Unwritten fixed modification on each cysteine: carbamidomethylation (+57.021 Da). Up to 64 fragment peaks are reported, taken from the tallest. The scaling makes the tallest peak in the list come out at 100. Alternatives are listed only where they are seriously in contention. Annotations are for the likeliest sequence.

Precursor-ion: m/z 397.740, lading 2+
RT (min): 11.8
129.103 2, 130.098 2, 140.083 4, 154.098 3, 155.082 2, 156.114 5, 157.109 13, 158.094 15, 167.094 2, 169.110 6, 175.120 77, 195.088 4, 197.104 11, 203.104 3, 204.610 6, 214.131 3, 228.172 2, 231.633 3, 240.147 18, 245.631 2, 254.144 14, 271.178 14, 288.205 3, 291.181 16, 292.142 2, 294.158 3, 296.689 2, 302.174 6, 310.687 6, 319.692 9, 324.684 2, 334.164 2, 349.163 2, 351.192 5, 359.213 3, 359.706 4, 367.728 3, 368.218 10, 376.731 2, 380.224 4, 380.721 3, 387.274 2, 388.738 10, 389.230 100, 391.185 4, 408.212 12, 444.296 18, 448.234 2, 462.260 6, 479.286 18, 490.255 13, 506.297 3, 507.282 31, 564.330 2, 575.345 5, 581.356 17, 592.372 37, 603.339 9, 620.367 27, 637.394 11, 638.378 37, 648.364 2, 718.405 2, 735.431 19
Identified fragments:
- y1-H2O, 157.109
- y1-NH3, 158.094
- int GH-CO, 167.094
- y1, 175.120
- int GH, 195.088
- b2-NH3, 197.104
- b4²⁺, 204.610
- b2, 214.131
- b5-NH3²⁺, 245.631
- b5²⁺, 254.144
- y2-NH3, 271.178
- y2, 288.205
- y5²⁺, 291.181
- int HGV, 294.158
- b6-NH3²⁺, 302.174
- b6²⁺, 310.687
- y6²⁺, 319.692
- b3-NH3, 334.164
- b3, 351.192
- y3, 387.274
- precursor-H2O²⁺, 388.738
- precursor-NH3²⁺, 389.230
- b4-NH3, 391.185
- b4, 408.212
- y4, 444.296
- a5, 479.286
- b5-NH3, 490.255
- b5, 507.282
- y5-NH3, 564.330
- y5, 581.356
- a6, 592.372
- b6-NH3, 603.339
- b6, 620.367
- y6, 638.378
Potential peptides:
#1 RGHGVLR (confidence 99%)
Modified residues: none; Monoisotopic mass: 793.4671 Da; Share of listed intensity explained: 80%; Source protein: Small ribosomal subunit protein uS9 (LOC113500369, A0A7E5W8Z9); Protein positions: 39-45; Observed mass: 793.465 Da; Order taken from the database: none

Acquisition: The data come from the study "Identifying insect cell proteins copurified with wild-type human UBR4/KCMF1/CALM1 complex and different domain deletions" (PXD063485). Sample from Trichoplusia ni. Conditions of this sample: strain: High Five cells; material: purified recombinant human UBR4/KCMF1/CALM1 complex with copurified insect proteins; extract: HisTrap affinity and size-exclusion purification. Proteins were subjected to digestion with trypsin. Acquisition: HCD on Orbitrap Exploris 480.